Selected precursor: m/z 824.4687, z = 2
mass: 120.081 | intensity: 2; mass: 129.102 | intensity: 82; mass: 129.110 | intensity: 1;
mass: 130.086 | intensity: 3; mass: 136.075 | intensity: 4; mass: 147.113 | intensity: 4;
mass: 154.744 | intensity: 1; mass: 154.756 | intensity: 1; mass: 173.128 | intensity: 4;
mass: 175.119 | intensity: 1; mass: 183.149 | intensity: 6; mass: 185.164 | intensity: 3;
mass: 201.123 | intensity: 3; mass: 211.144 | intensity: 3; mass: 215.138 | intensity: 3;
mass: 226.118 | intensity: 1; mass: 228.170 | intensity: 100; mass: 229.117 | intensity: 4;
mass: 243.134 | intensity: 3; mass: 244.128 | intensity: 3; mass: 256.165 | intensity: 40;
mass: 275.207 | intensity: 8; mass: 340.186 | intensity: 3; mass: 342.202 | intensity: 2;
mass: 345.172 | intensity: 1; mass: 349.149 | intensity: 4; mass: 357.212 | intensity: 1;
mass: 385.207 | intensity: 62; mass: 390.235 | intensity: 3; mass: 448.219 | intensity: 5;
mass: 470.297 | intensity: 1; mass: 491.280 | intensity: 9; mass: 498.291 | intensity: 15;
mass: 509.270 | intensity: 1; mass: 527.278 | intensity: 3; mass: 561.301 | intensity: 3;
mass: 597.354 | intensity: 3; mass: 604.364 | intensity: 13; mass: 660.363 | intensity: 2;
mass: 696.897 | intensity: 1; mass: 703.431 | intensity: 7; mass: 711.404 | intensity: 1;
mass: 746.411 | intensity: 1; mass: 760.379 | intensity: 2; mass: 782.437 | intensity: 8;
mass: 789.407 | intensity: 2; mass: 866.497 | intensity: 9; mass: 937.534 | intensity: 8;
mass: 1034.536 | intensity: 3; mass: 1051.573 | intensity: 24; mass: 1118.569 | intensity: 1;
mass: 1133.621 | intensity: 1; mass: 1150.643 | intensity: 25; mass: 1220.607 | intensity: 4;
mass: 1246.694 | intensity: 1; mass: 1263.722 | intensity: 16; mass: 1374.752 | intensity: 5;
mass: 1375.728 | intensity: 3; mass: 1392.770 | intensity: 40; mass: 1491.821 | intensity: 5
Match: [+57.0215]-VVEIVNAYVLTDKK (prob. 0.80)
Peak identities: [(147.113, "y1"), (275.207, "y2"), (390.235, "y3"), (491.280, "y4"), (604.364, "y5"), (703.431, "y6"), (866.497, "y7"), (937.534, "y8"), (1051.573, "y9"), (1150.643, "y10"), (1263.722, "y11"), (1392.770, "y12"), (696.897, "y12(2+)"), (1491.821, "y13"), (256.165, "b2"), (385.207, "b3"), (498.291, "b4"), (597.354, "b5"), (711.404, "b6"), (782.437, "b7"), (130.086, "y1-17"), (1034.536, "y9-17"), (1133.621, "y10-17"), (1246.694, "y11-17"), (1374.752, "y12-18"), (1375.728, "y12-17"), (129.102, "a1"), (228.170, "a2"), (357.212, "a3"), (470.297, "a4"), (201.123, "internal-VE-28"), (215.138, "internal-LT"), (229.117, "internal-VE"), (243.134, "internal-EI"), (244.128, "internal-DK"), (342.202, "internal-VEI"), (349.149, "internal-NAY"), (448.219, "internal-VNAY"), (136.075, "imm Y")]

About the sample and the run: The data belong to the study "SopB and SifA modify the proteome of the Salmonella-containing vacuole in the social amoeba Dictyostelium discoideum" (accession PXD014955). The study's record names Dictyostelium discoideum and Salmonella enterica subsp. enterica serovar Typhimurium str. 14028S. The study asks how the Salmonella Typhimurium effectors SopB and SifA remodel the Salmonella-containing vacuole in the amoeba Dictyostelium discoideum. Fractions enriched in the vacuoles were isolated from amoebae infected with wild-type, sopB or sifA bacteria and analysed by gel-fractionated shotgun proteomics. Recorded for this sample: fraction: gel slice 3. Proteolytic enzyme: trypsin. Instrument: Q Exactive, HCD.